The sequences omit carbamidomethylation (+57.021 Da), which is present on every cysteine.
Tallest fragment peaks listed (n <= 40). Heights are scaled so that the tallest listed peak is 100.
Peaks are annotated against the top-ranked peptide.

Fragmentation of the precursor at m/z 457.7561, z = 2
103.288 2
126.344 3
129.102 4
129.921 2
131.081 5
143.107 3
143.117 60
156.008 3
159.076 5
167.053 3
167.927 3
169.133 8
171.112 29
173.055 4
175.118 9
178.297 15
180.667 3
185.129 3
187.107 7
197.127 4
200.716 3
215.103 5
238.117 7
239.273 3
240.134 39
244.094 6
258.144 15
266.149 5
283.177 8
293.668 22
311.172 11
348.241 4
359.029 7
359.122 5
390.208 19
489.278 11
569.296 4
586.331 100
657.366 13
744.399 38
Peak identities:
y1 +R: 175.118
y4 +GAS: 390.208
y5 +V: 489.278
y6 +P: 586.331
y6^2: 293.668
y7 +A: 657.366
y8 +S: 744.399
b2 +GL: 171.112
b3 +S: 258.144
b3-18: 240.134
b4-18: 311.172
a2: 143.117
internal SA-28: 131.081
internal SA: 159.076
internal PV-28: 169.133
internal PV: 197.127
Ranked matches:
1. GLSAPVGASR - 99%
Formula: C38H67N13O13
Share of listed intensity explained: 78%
Cleavages seen: 6 of 9
Neutral mass: 913.498 Da
Residues the ladder does not order: G1-L2, G7-S9

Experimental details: This one is from Xenopus laevis. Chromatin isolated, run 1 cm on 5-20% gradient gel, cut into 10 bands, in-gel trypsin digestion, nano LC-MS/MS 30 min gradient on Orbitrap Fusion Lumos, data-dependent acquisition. The sample: material: egg extract replicating chromatin; fraction: band 08. The proteins had been digested by trypsin. Tandem mass spectra were obtained on Orbitrap Fusion Lumos.